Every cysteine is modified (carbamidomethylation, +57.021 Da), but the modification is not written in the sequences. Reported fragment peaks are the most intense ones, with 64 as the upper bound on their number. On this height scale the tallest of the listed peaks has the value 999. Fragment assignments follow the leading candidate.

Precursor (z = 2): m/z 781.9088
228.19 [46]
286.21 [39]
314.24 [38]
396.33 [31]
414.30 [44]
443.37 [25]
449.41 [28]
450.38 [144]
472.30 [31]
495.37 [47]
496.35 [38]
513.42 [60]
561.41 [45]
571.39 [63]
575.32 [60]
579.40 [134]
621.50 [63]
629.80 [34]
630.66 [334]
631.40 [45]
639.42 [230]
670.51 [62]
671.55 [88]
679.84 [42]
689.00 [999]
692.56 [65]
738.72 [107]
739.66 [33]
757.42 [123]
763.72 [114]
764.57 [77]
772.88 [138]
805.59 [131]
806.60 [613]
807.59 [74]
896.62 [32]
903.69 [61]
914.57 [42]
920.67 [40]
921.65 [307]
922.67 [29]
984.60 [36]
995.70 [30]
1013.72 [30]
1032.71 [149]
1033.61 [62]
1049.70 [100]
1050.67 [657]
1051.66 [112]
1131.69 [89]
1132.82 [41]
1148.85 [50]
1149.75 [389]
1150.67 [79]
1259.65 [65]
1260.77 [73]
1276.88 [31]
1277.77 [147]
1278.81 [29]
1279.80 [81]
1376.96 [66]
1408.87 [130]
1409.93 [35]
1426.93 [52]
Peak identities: 286.21 b3, 396.33 b4-H2O, 414.30 b4, 450.38 y3, 495.37 b5-H2O, 513.42 b5, 561.41 y4-H2O, 579.40 y4, 630.66 y10-H2O++, 639.42 y10++, 689.00 y11++, 692.56 y5, 738.72 y12++, 757.42 b7, 772.88 parent-H2O++, 806.60 y6, 807.59 y6 isotope, 903.69 y7-H2O, 921.65 y7, 922.67 y7 isotope, 984.60 b9, 1032.71 y8-H2O, 1050.67 y8, 1051.66 y8 isotope, 1131.69 y9-H2O, 1132.82 y9-H2O isotope, 1149.75 y9, 1150.67 y9 isotope, 1260.77 y10-NH3, 1277.77 y10, 1278.81 y10 isotope, 1279.80 b11, 1376.96 y11, 1408.87 b12, 1409.93 b12 isotope
Candidate peptides: {"SVVQVEDNIER(+10.01)EK(+8.01)": 0.99}
Monoisotopic mass: 1561.8067 Da
Backbone bonds with an ion: 12 of 12
Protein's organism: Staphylococcus aureus

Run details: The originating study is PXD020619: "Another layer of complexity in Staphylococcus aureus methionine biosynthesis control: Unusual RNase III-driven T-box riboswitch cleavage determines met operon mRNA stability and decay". Origin (species): Staphylococcus aureus subsp. aureus str. Newman. Sample conditions: strain: Newman; material: cells; medium: chemically defined medium without methionine; treatment: methionine addition after methionine deprivation; dose: 10 mM methionine. Proteins were digested with trypsin. The fragment scans are low resolution (about ±0.5 m/z).